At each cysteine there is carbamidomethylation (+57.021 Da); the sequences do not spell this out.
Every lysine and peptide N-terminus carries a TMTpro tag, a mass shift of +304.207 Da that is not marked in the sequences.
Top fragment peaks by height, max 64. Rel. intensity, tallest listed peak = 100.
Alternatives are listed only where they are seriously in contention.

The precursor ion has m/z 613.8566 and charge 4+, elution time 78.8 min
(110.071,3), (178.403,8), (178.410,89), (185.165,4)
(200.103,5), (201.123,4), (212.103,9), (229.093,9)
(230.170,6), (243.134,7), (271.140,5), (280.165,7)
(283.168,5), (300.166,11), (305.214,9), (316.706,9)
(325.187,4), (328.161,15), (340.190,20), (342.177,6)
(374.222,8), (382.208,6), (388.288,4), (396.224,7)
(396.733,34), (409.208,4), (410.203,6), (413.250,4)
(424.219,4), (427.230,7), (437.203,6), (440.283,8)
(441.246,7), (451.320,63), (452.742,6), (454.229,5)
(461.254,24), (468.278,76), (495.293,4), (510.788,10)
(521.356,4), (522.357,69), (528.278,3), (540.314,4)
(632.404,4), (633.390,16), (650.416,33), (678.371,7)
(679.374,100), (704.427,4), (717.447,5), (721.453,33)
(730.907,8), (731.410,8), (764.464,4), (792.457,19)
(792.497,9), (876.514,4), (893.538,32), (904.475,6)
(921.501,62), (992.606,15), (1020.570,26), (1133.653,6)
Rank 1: YPNLQ[+0.9840]VIGGNVVTAAQAK [confident]
Theoretical neutral mass: 2451.3983 Da
Explained intensity: 66%
Bond coverage: 13 of 17
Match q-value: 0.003
From protein: Inosine-5'-monophosphate dehydrogenase 2 (IMPDH2, P12268)
Neutral mass: 2451.397 Da
Peak annotations:
200.10 → internal AQ
201.12 → internal VT
212.10 → internal PN
229.09 → internal GGN
243.13 → internal LQ[+0.9840]
271.14 → internal GNV
305.21 → tag ion
325.19 → internal PNL
328.16 → internal GGNV
342.18 → internal IGGN
440.28 → a1+
451.32 → y1+
454.23 → internal PNLQ[+0.9840]
468.28 → b1+
522.36 → y2+
632.40 → y3-H2O+
633.39 → y3-NH3+
650.42 → y3+
679.37 → b3+
704.43 → y4-NH3+
721.45 → y4+
764.46 → a4+
792.46 → b4+
792.50 → y5+
876.51 → y6-NH3+
893.54 → y6+
904.48 → b5-NH3+
921.50 → b5+
992.61 → y7+
1020.57 → b6+
1133.65 → b7+

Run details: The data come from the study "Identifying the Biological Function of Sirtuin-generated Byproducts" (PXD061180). In terms of species, the sample is from Homo sapiens. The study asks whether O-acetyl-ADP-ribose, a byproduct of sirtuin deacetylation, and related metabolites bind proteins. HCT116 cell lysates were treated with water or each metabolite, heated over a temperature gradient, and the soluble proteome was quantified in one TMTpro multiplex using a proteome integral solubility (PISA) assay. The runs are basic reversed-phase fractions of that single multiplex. The sample: strain: HCT116; material: cell lysate; extract: soluble fraction after 48-58 °C heat gradient; multiplexed treatments: water control, O-acetyl-ADP-ribose, ADP-ribose, nicotinamide, NAD, AMP (1 mM each). Protease for the digest: trypsin. Peptides were fragmented with HCD and the spectra were recorded on Orbitrap Fusion Lumos.